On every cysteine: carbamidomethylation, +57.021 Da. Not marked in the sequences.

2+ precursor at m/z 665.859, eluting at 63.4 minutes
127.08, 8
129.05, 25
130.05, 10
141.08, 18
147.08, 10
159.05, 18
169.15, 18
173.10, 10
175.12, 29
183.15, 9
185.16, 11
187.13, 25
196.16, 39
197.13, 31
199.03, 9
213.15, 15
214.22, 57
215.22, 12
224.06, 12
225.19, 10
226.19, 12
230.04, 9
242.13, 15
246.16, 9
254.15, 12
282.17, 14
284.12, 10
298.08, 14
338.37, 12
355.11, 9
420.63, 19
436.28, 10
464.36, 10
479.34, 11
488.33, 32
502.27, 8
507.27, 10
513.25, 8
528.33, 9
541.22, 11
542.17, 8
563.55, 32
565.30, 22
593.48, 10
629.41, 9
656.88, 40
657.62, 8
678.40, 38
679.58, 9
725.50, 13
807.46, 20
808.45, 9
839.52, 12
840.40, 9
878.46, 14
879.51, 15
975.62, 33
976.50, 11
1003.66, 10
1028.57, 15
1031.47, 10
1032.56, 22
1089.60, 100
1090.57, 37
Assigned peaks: [(1089.60, "y11"), (214.22, "a2"), (656.88, "p-H2O^2"), (678.40, "y6"), (1090.57, "y11+i"), (975.62, "y9"), (488.33, "y9^2"), (175.12, "y1"), (565.30, "y5"), (1032.56, "y10"), (807.46, "y7"), (242.13, "b2"), (878.46, "y8"), (282.17, "b3-NH3"), (224.06, "b2-H2O"), (976.50, "y9+i"), (507.27, "b6-NH3"), (464.36, "y4"), (436.28, "b5-NH3"), (246.16, "y2"), (808.45, "y7+i"), (679.58, "y6+i"), (657.62, "p-NH3^2")]
Top hit: QIGGPAEITAFAR, very strong
Molecular formula: C59H95N17O18
Explained intensity: 50%
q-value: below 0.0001
Protein match: Beta-lactamase (MSMEG_2658, A0QVQ7)
Protein positions: 143-155
Protein's organism: Mycolicibacterium smegmatis
Residues whose order the peaks leave open: Q1-I2, A10-F11

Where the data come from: Source species: Mycolicibacterium smegmatis. Experimental condition: material: whole cells; medium: Middlebrook 7H9; time: mid-exponential phase (OD600 0.8); genotype: nagA deletion mutant. Proteolysis was carried out with trypsin. MS used: Orbitrap Fusion. MS2 resolution: low (0.5 m/z tolerance).